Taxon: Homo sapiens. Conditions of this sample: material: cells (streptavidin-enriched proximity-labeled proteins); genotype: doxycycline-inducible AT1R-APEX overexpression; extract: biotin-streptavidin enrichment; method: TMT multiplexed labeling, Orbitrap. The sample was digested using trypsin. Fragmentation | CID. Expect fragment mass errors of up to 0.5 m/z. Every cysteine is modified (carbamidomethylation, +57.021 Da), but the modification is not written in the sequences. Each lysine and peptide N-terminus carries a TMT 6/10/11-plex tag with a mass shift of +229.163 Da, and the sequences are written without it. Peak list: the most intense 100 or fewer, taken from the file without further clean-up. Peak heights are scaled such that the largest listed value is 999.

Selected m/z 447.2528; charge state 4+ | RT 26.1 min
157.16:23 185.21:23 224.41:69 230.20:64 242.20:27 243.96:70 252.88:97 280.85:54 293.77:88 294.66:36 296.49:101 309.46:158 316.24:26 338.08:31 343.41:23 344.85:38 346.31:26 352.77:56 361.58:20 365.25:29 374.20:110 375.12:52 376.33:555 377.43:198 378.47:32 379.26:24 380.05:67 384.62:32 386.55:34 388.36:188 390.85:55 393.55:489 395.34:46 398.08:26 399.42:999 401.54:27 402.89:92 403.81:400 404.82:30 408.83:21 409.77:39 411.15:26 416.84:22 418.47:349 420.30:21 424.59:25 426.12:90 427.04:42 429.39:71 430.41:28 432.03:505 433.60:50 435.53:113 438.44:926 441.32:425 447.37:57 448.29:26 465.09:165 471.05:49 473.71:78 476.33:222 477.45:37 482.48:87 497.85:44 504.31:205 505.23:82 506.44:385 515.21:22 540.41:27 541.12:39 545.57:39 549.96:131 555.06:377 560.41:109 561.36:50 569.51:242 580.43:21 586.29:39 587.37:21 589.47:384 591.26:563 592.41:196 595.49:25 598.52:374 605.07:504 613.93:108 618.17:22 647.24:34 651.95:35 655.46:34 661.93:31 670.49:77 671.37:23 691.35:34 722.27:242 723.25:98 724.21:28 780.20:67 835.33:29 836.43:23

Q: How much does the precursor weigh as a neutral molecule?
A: It is 1784.982 Da, since (m/z − 1.00728) × 4 gives that value.

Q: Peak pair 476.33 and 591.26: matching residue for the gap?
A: Measured gap 114.93 versus residue mass 115.03: a match to aspartate (D).

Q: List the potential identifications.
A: {"FVDPSQDHALAK": 0.99}

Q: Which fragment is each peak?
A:
- y1, 376.33
- y1+i, 377.43
- b5^2, 388.36
- y9^3, 399.42
- b2, 476.33
- b2+i, 477.45
- y7^2, 506.44
- y8^2, 549.96
- y3, 560.41
- y3+i, 561.36
- b8-H2O^2, 569.51
- b3, 591.26
- b3+i, 592.41
- y9^2, 598.52
- b9-H2O^2, 605.07
- b9^2, 613.93

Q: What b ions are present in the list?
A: b2, b3, b5 and b9.